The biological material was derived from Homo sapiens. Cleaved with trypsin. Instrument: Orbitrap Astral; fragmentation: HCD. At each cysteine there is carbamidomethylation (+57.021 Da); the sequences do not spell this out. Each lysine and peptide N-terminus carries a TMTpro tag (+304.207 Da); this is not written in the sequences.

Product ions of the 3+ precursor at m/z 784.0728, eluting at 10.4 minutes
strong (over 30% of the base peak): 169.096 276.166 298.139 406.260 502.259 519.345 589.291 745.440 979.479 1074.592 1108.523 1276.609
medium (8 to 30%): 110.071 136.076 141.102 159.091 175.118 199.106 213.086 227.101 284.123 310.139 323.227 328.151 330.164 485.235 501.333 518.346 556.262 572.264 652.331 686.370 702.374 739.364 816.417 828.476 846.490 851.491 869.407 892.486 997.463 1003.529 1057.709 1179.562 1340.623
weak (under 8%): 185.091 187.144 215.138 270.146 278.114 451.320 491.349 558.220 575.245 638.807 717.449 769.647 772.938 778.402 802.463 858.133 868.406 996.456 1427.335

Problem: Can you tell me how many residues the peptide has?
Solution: Residue count: 18.

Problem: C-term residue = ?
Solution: Arginine [R].

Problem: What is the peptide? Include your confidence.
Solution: TLPETLDPAEYNISPETR
Match probability: 0.99

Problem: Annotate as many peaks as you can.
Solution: 136.08 = imm(Y), 141.10 = int PA-28, 169.10 = int PA, 175.12 = y1, 185.09 = int SP, 187.14 = int TL-28, 199.11 = int PE-28, 213.09 = int DP, 215.14 = int TL, 227.10 = int PE, 276.17 = y2, 278.11 = int YN, 284.12 = int DPA, 298.14 = int PAE, 310.14 = int PET-18, 328.15 = int PET, 330.16 = int TLD, 406.26 = b1, 485.24 = y4-17, 491.35 = a2, 501.33 = b2-18, 502.26 = y4, 519.35 = b2, 556.26 = int PETLD, 572.26 = y5-17, 575.25 = int PAEYN, 589.29 = y5, 638.81 = y11^2+, 702.37 = y6, 745.44 = b4, 778.40 = p-17^3+, 816.42 = y7, 828.48 = b5-18, 846.49 = b5, 979.48 = y8, 1074.59 = b7, 1108.52 = y9, 1179.56 = y10, 1276.61 = y11